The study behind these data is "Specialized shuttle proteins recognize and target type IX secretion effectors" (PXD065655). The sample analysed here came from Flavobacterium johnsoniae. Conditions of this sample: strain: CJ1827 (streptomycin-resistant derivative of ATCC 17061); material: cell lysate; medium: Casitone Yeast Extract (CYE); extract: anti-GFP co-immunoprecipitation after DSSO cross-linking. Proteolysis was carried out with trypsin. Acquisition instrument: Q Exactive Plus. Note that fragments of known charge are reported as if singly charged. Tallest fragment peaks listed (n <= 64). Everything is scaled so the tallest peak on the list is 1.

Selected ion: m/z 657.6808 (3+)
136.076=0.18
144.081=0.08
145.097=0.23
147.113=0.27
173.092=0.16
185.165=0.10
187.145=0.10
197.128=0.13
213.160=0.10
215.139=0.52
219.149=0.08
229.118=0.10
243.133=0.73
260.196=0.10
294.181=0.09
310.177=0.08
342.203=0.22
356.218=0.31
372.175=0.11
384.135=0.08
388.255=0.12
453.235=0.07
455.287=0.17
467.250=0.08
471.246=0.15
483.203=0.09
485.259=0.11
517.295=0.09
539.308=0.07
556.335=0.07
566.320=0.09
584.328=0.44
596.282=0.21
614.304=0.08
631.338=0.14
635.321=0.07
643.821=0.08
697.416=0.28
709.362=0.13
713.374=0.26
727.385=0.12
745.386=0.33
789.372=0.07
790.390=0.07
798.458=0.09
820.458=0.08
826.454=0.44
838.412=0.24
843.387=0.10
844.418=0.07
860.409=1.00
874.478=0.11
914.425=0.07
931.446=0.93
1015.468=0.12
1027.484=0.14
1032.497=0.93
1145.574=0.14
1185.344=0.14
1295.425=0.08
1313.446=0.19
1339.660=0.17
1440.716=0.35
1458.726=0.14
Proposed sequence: IELVELEITADNNEQIK
Match probability: 99%
Modified residues: none | Formula: C85H143N21O32 | Monoisotopic mass: 1970.0208 Da | Precursor mass error: -0.1 ppm | Cleavages seen: 15 of 16 | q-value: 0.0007 | Neutral mass: 1970.021 Da | Order not shown by the fragments: I1-E2
Fragment matches: 860.409 (y7), 931.446 (y8), 1032.497 (y9), 243.133 (b2), 215.139 (a2), 826.454 (b7), 584.328 (b5), 745.386 (y6), 356.218 (b3), 697.416 (b6), 147.113 (y1), 145.097 (int. TA-CO), 342.203 (int. ELV), 455.287 (b4), 173.092 (int. TA), 471.246 (int. ELVE), 631.338 (y5), 1145.574 (y10), 388.255 (y3), 1015.468 (y9-NH3), 372.175 (int. ELE), 485.259 (int. ELEI), 260.196 (y2), 213.160 (int. LV), 843.387 (y7-NH3), 185.165 (int. LV-CO), 229.118 (int. VE), 566.320 (b5-H2O), 798.458 (a7), 517.295 (y4), 556.335 (a5), 914.425 (y8-NH3)